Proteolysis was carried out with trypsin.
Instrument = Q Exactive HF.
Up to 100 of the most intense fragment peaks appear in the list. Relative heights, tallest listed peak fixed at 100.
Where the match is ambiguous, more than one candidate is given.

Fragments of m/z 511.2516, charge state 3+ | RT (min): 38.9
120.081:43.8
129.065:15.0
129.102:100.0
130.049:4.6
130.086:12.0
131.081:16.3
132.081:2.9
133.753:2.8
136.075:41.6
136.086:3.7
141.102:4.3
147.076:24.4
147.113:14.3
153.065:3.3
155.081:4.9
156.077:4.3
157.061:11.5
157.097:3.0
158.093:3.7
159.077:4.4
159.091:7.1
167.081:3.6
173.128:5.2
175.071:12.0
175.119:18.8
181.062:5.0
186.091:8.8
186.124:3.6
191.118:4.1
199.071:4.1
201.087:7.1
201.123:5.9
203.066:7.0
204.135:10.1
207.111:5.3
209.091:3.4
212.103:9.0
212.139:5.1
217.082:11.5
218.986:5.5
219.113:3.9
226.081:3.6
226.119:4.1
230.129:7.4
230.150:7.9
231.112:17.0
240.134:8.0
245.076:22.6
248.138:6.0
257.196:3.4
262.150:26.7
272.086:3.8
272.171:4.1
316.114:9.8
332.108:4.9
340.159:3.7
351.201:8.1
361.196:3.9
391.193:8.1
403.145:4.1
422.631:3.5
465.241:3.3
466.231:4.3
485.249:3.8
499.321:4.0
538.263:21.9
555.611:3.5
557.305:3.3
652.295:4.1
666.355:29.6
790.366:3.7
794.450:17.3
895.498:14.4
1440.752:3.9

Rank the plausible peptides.
#1 SSDEAFTKKFESR, probability 0.99

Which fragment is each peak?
{"120.081": "imm. F", "666.355": "y5", "262.150": "y2", "147.076": "a2", "538.263": "y4", "175.119": "y1", "794.450": "y6", "895.498": "y7", "175.071": "b2", "157.061": "b2-H2O", "316.114": "internal-DEA", "391.193": "y3", "332.108": "internal-SDE", "403.145": "internal-SDEA", "272.086": "b3-H2O", "158.093": "y1-NH3", "557.305": "y9²⁺"}

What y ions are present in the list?
y1, y2, y3, y4, y5, y6, y7 and y9.

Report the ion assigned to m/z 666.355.
m/z 666.355 is labelled y5, which refers to the last 5 residues (KFESR), charge 1+.